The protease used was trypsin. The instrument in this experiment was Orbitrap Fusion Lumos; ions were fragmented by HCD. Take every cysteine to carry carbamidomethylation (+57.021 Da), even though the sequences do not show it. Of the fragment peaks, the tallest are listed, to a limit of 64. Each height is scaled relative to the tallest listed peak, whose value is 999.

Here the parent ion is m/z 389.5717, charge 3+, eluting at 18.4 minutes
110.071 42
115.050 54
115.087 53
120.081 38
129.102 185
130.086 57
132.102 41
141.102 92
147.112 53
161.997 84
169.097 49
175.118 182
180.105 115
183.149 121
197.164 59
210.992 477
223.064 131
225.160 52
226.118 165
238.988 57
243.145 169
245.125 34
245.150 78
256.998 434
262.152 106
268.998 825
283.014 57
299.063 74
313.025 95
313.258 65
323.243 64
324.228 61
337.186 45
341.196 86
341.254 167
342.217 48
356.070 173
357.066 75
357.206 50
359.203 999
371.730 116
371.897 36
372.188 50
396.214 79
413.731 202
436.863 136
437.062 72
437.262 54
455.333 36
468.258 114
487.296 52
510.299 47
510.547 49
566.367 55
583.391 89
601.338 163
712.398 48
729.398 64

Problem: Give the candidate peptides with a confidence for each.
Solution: KIVPQK[GG]PSR
Match confidence: 99%
Other candidates: none in contention

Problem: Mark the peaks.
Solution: 359.203 [y3]; 413.731 [y6(2+)]; 175.118 [y1]; 341.254 [b3]; 601.338 [y4]; 180.105 [y3(2+)]; 468.258 [int PQK[GG]]; 262.152 [y2]; 341.196 [y3-18]; 313.258 [a3]; 323.243 [b3-18]; 729.398 [y5]; 324.228 [b3-17]; 566.367 [b5]; 225.160 [b2-17]; 245.125 [y2-17]

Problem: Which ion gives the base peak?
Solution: Ion y3 is the peak at m/z 359.203: the last 3 residues (PSR), charge 1+.

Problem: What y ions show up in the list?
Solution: y1, y2, y3, y4, y5 and y6.

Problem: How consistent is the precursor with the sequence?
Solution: Theory gives m/z 389.5717; the error is then +0.1 ppm.